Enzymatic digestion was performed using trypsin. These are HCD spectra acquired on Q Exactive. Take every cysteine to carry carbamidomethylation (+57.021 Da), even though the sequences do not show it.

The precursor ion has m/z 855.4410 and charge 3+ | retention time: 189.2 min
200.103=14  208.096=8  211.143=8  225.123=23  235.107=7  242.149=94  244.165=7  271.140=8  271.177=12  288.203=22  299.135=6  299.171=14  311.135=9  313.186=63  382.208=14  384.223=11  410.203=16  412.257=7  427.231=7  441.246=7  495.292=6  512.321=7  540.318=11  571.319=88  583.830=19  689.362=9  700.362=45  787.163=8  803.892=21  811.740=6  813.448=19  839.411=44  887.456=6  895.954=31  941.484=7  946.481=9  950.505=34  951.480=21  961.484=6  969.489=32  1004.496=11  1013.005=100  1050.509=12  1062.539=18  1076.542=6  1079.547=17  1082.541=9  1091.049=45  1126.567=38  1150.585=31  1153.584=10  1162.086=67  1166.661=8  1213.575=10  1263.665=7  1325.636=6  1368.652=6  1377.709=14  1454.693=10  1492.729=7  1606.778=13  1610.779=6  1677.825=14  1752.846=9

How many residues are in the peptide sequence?
24 residues in total.

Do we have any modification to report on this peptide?
Negative.

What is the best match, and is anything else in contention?
- LQAAGVSFLANDNIAEHIEPGELR | almost certain

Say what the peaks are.
288.203 is y2, 571.319 is y5, 700.362 is y6, 813.448 is y7, 950.505 is y8, 1079.547 is y9, 1150.585 is y10, 1263.665 is y11, 1377.709 is y12, 689.362 is y12^2, 1492.729 is y13, 1606.778 is y14, 803.892 is y14^2, 1677.825 is y15, 839.411 is y15^2, 895.954 is y16^2, 969.489 is y17^2, 1013.005 is y18^2, 1062.539 is y19^2, 1091.049 is y20^2, 1126.567 is y21^2, 1162.086 is y22^2, 242.149 is b2, 313.186 is b3, 384.223 is b4, 441.246 is b5, 540.318 is b6, 271.177 is y2-17, 1004.496 is y18-17^2, 1082.541 is y20-17^2, 225.123 is b2-17, 512.321 is a6, 200.103 is int. QA, 235.107 is int. SF, 271.140 is int. QAA, 299.171 is int. LAN

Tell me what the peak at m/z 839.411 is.
The peak at m/z 839.411 belongs to y15^2, i.e. the last 15 residues (ANDNIAEHIEPGELR), charge 2+.

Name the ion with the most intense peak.
The peak at m/z 1013.005 comes from y18^2, that is, the last 18 residues (SFLANDNIAEHIEPGELR), charge 2+.